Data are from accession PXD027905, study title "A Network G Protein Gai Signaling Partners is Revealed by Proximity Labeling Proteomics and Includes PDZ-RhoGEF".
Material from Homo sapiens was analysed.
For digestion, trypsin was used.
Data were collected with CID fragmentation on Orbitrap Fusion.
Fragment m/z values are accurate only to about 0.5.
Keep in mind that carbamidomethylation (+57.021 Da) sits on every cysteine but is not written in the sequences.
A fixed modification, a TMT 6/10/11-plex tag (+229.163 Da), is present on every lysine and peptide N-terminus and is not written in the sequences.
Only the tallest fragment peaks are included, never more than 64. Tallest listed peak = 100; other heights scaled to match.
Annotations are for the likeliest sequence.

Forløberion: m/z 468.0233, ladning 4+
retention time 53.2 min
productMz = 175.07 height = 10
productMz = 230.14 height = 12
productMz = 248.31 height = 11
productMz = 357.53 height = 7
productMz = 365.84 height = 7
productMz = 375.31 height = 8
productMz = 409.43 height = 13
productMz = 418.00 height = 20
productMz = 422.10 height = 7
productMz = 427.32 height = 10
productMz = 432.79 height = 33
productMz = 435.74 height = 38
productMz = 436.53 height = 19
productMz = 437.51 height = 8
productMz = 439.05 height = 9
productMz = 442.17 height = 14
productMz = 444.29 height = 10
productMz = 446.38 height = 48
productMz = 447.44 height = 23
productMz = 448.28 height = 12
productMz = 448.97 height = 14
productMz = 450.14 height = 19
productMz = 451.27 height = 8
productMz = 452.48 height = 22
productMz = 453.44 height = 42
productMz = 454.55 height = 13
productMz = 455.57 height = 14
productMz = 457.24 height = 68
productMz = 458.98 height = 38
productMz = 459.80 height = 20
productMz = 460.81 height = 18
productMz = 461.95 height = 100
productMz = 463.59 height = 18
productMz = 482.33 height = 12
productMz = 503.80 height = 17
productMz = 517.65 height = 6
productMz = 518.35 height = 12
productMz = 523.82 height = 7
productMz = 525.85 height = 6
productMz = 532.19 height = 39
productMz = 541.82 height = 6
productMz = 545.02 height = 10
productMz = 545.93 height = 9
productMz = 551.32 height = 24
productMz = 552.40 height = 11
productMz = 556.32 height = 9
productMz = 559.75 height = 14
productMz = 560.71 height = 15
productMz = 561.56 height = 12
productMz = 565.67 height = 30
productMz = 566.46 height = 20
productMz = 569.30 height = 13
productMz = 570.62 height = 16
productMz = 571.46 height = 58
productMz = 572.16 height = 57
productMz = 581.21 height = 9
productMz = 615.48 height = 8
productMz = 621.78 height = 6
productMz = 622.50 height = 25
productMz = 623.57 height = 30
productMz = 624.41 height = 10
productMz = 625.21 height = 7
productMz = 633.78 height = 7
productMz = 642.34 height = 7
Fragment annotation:
y1 +R	175.07
y6++	453.44
y7++ +T	503.80
y9++ +YN	642.34
b4++	375.31
b7++ +NTA	518.35
b10+++ +SNK	532.19
b11+++ +T	565.67
Assignment: RLSYNTASNKTR
Conf.: firm, 98%
Mods: only the fixed ones
Molecular formula: C74[13C]8H139N23[15N]2O24
Theoretical neutral mass: 1868.0634 Da
Explained intensity: 13%
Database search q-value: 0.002
Organism: Homo sapiens
Residues whose order the peaks leave open: R1-S3, S8-K10